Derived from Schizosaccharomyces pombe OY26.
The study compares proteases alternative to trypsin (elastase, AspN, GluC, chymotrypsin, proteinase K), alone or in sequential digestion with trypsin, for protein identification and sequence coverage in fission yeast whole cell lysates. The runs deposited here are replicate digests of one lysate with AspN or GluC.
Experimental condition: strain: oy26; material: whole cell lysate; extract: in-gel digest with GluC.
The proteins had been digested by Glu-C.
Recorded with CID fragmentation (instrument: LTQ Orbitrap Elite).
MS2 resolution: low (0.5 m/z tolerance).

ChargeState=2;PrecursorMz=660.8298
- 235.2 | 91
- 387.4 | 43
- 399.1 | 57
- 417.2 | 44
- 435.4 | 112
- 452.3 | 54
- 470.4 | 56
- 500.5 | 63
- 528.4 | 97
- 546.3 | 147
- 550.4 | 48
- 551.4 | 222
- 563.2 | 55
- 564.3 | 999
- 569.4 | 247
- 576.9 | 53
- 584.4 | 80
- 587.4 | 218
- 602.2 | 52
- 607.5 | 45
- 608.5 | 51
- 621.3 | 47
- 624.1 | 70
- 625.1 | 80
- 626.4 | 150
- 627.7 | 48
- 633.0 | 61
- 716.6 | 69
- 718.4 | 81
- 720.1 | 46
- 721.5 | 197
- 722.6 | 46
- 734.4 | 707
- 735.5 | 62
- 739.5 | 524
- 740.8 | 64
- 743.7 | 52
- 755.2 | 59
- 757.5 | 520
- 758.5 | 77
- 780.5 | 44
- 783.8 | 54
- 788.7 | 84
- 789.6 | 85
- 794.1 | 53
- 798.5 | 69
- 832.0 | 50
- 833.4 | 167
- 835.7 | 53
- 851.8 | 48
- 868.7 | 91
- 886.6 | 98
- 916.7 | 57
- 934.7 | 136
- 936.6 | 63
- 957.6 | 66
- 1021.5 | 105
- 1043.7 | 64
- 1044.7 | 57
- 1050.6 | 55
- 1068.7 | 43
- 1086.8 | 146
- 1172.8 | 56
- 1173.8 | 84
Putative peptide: SVLSTVGIEAESE
Reliability: 0.99
Elemental formula: C55H93N13O24; Theoretical neutral mass: 1319.6456 Da; Intensity explained: 62%; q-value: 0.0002; From protein: Large ribosomal subunit protein P2A (rpp201, P08094); Taxon: Schizosaccharomyces pombe; Measured neutral mass: 1319.645 Da; Residues whose order the peaks leave open: S1-L3, G7-I8
Fragment ions:
- 235.2 | 91 (y2)
- 387.4 | 43 (b4)
- 399.1 | 57 (?)
- 417.2 | 44 (y4-H2O)
- 435.4 | 112 (y4)
- 452.3 | 54 (?)
- 470.4 | 56 (b5-H2O)
- 500.5 | 63 (?)
- 528.4 | 97 (?)
- 546.3 | 147 (y5-H2O)
- 550.4 | 48 (?)
- 551.4 | 222 (?)
- 563.2 | 55 (?)
- 564.3 | 999 (y5)
- 569.4 | 247 (b6-H2O)
- 576.9 | 53 (?)
- 584.4 | 80 (?)
- 587.4 | 218 (b6)
- 602.2 | 52 (?)
- 607.5 | 45 (?)
- 608.5 | 51 (?)
- 621.3 | 47 (?)
- 624.1 | 70 (?)
- 625.1 | 80 (?)
- 626.4 | 150 (b7-H2O)
- 627.7 | 48 (?)
- 633.0 | 61 (?)
- 716.6 | 69 (?)
- 718.4 | 81 (?)
- 720.1 | 46 (?)
- 721.5 | 197 (?)
- 722.6 | 46 (?)
- 734.4 | 707 (y7)
- 735.5 | 62 (y7 isotope)
- 739.5 | 524 (b8-H2O)
- 740.8 | 64 (?)
- 743.7 | 52 (?)
- 755.2 | 59 (?)
- 757.5 | 520 (b8)
- 758.5 | 77 (b8 isotope)
- 780.5 | 44 (?)
- 783.8 | 54 (?)
- 788.7 | 84 (?)
- 789.6 | 85 (?)
- 794.1 | 53 (?)
- 798.5 | 69 (?)
- 832.0 | 50 (?)
- 833.4 | 167 (y8)
- 835.7 | 53 (?)
- 851.8 | 48 (?)
- 868.7 | 91 (?)
- 886.6 | 98 (b9)
- 916.7 | 57 (?)
- 934.7 | 136 (y9)
- 936.6 | 63 (?)
- 957.6 | 66 (b10)
- 1021.5 | 105 (y10)
- 1043.7 | 64 (?)
- 1044.7 | 57 (?)
- 1050.6 | 55 (?)
- 1068.7 | 43 (b11-H2O)
- 1086.8 | 146 (?)
- 1172.8 | 56 (?)
- 1173.8 | 84 (b12)